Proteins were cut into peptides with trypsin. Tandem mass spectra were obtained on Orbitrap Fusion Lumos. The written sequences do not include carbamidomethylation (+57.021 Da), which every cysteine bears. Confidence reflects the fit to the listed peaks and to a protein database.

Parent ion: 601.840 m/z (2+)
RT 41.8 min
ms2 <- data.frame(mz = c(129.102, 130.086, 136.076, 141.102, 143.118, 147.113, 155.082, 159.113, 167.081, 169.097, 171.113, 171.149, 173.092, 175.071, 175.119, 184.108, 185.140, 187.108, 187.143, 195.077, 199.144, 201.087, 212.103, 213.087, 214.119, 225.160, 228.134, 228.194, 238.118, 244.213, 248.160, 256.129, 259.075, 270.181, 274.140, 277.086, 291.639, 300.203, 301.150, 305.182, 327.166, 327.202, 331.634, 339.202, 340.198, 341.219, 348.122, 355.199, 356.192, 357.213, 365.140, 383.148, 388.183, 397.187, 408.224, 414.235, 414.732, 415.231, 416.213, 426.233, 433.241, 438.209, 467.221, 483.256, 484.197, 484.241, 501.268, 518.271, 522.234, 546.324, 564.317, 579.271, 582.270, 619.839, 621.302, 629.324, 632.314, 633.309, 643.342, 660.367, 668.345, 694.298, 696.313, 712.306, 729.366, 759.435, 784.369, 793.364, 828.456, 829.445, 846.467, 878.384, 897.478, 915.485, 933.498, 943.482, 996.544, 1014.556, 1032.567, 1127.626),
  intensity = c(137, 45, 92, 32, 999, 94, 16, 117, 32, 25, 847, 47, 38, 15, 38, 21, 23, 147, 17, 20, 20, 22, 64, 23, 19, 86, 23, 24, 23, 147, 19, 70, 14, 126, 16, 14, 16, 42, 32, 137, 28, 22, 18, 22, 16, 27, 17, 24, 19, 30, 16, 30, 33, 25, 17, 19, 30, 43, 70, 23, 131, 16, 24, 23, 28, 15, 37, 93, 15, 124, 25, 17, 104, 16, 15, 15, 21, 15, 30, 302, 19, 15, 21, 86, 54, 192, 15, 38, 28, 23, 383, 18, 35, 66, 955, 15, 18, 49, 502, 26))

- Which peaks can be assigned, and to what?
  129.10 is y1-H2O | 130.09 is y1-NH3 | 143.12 is a2 | 147.11 is y1 | 159.11 is int(VS-CO) | 169.10 is int(VS-H2O) | 171.11 is b2 | 171.15 is int(VV-CO) | 175.07 is int(SS) | 187.11 is int(VS) | 199.14 is int(VV) | 214.12 is int(VN) | 228.13 is int(NL) | 248.16 is y2 | 256.13 is int(VSS-H2O) | 270.18 is b3 | 274.14 is int(VSS) | 301.15 is int(SVN) | 305.18 is y3 | 327.20 is int(VNL) | 339.20 is b4-H2O | 356.19 is int(NLQ) | 357.21 is b4 | 388.18 is int(SSVN) | 414.24 is int(SVNL) | 414.73 is y8-H2O++ | 415.23 is y4-H2O | 416.21 is y4-NH3 | 426.23 is b5-H2O | 433.24 is y4 | 546.32 is y5 | 643.34 is y6-NH3 | 660.37 is y6 | 759.44 is y7 | 828.46 is y8-H2O | 829.45 is y8-NH3 | 846.47 is y8 | 915.49 is y9-H2O | 933.50 is y9 | 1014.56 is y10-H2O | 1032.57 is y10

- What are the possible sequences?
  AVVSSVNLQGTK - secure, 99%

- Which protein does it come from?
  60S ribosomal protein L27, putative (EHI_183480, C4M727), residues 23 to 34 (not unique: other genes encoding it, 1).